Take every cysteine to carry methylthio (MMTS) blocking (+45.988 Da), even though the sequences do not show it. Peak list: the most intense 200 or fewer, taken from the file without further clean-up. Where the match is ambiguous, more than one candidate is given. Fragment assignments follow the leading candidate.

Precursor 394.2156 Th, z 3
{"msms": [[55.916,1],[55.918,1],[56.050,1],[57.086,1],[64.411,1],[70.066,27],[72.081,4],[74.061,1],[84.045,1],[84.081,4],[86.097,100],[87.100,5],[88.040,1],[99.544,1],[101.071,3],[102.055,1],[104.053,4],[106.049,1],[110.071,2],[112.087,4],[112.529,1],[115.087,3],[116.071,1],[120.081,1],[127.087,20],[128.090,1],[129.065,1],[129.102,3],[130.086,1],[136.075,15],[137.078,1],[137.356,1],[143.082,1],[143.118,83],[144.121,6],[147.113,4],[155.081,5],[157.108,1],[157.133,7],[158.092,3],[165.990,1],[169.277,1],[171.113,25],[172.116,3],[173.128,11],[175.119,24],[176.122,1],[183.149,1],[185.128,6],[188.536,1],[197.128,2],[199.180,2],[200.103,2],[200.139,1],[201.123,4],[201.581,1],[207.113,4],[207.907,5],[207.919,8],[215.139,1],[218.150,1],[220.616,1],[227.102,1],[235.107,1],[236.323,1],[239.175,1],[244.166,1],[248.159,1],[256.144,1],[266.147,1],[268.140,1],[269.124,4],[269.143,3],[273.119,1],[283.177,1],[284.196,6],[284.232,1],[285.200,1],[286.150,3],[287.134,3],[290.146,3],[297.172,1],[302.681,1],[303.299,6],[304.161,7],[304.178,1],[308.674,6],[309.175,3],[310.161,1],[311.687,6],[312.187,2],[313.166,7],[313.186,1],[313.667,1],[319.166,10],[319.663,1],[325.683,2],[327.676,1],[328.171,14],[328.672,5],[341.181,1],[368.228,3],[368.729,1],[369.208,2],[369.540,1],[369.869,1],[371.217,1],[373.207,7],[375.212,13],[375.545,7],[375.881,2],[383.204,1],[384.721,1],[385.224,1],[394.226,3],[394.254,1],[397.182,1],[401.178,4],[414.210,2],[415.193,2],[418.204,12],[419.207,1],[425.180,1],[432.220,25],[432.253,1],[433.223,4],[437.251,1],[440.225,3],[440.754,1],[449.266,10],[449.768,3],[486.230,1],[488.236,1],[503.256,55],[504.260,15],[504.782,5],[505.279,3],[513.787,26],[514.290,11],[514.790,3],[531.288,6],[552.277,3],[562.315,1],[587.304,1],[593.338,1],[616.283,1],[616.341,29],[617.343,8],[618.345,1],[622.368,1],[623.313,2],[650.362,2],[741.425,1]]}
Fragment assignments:
mz,ion
86.10,imm L/I
70.07,imm P
513.79,y8^2
175.12,y1
127.09,a2
375.21,y9^3
418.20,y3
514.29,y8^2 13C
449.27,y7^2
375.55,y9^3 13C
531.29,y4
155.08,b2
504.78,y8-H2O^2
87.10,imm L/I 13C
112.09,imm R-NH3
401.18,y3-NH3
101.07,imm Q
505.28,y8-H2O^2 13C
269.14,b5^2
440.23,b4
290.15,y2
158.09,y1-NH3
449.77,y7^2 13C
514.79,y8^2 13C2
325.68,b6^2
375.88,y9^3 13C2
650.36,b6
562.32,y9^2
102.06,imm E
741.43,y6
419.21,y3 13C
84.05,imm E-H2O
440.75,y7-NH3^2
622.37,a6
383.20,int PER
176.12,y1 13C
220.62,b4^2
437.25,b8-H2O^2
273.12,y2-NH3
157.11,y1-H2O
128.09,a2 13C
371.22,y6^2
88.04,imm D
593.34,int PERPL
266.15,y4^2
Ranked matches: {"GPERPLLQDR": "fairly confident"}
PTMs: none; Formula: C50H85N17O16; Calculated monoisotopic mass: 1179.6360 Da; Precursor error: -9.3 ppm; Share of listed intensity explained: 39%; Bond coverage: 9 of 9; Species: Mus musculus; Residues whose order the peaks leave open: none

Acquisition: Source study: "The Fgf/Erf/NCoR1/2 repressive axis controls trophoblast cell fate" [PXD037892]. The sample originates from Mus musculus. Sample conditions: strain: TSGFP trophoblast stem cell line; material: trophoblast stem cells; genotype: Tbl1x-3xFlag overexpression; treatment: PD0325901; dose: 3 µM; extract: anti-FLAG co-immunoprecipitation of nuclear extract, on-bead digest; method: Q Exactive HF. Proteolysis was carried out with trypsin. Fragmentation: HCD.